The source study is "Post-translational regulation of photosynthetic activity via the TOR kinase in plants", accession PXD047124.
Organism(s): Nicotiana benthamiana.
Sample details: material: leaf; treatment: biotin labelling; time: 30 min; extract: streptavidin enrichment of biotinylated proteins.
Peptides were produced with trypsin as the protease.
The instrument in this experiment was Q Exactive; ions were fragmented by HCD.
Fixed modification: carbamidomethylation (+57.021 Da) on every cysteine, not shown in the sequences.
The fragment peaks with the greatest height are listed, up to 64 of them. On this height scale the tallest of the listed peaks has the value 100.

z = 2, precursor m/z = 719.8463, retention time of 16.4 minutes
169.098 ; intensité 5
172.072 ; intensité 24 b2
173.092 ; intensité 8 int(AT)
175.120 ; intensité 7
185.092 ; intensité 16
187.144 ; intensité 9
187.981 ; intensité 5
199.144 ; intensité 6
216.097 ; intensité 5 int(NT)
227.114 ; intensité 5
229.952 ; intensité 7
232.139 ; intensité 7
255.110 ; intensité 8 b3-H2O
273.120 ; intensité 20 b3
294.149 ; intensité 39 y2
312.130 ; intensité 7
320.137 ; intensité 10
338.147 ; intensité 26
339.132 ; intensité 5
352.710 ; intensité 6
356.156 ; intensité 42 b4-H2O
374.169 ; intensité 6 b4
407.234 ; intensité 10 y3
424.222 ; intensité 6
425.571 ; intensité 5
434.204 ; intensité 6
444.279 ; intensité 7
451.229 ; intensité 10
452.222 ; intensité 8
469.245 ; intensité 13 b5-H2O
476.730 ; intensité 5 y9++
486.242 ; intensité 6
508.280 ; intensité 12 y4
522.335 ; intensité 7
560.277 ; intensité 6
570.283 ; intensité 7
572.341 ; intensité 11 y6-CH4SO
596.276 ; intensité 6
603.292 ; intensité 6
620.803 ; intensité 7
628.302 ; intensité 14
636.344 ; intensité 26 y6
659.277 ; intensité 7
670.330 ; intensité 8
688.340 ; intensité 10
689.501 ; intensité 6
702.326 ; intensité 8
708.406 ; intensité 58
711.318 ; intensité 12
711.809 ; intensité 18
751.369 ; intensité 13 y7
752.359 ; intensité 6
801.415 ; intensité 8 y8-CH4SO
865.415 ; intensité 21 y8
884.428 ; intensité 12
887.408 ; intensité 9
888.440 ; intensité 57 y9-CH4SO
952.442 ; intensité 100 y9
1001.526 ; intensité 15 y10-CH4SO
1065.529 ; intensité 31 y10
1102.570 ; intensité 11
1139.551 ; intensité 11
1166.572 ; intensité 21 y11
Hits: {"GNTTISNDGATIM[Oxidation]K": "99%"}
Mods: oxidation on M13
Formula: C57H99N17O24S
Calculated mass: 1437.6770 Da
Mass error: +0.8 ppm
Backbone bonds with an ion: 10 of 13
Observed mass: 1437.678 Da